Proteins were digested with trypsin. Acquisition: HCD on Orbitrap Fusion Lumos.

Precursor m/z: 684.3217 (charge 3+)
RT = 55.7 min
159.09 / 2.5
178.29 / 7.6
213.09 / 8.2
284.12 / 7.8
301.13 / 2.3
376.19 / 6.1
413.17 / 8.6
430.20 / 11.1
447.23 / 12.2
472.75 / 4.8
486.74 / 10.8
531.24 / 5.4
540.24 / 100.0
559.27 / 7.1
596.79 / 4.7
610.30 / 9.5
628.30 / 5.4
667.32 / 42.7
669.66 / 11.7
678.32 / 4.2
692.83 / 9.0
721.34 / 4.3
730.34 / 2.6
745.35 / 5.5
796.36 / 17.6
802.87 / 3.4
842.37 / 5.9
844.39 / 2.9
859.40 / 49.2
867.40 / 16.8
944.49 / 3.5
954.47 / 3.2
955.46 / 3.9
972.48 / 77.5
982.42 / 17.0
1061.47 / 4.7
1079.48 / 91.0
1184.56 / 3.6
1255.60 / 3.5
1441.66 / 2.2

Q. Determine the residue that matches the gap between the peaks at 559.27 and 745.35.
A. The spacing comes out at 186.08. That corresponds to tryptophan (W), residue mass 186.08.

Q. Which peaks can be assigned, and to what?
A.
540.24 → y10^2
1079.48 → y10
972.48 → b8
859.40 → b7
667.32 → y6
796.36 → y7
982.42 → y9
867.40 → y8
447.23 → y4
430.20 → b7^2
486.74 → b8^2
610.30 → y5
692.83 → b12^2
413.17 → internal-PDAE
213.09 → internal-PD
284.12 → internal-PDA
559.27 → b5
376.19 → y3
842.37 → b7-NH3
745.35 → b6
628.30 → b11^2
531.24 → y10-H2O^2
596.79 → y11^2
1061.47 → y10-H2O
721.34 → b13^2
678.32 → parent-H2O^3
955.46 → b8-NH3
1184.56 → b10
944.49 → a8
1255.60 → b11
802.87 → b14^2
954.47 → b8-H2O
159.09 → immonium W
301.13 → internal-WN
1441.66 → b13

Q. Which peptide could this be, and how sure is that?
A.
1. KTAEEWNIPDAEGYANSR (99%)

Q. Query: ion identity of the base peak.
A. mz=540.24; ion=y10^2; description=the last 10 residues (PDAEGYANSR), charge 2+

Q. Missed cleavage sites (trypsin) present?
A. The peptide has 1, after K1.

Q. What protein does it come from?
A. Anaerobic ribonucleoside-triphosphate reductase (nrdD, P28903), residues 245 to 262.

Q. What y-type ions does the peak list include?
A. y3, y4, y5, y6, y7, y8, y9, y10 and y11.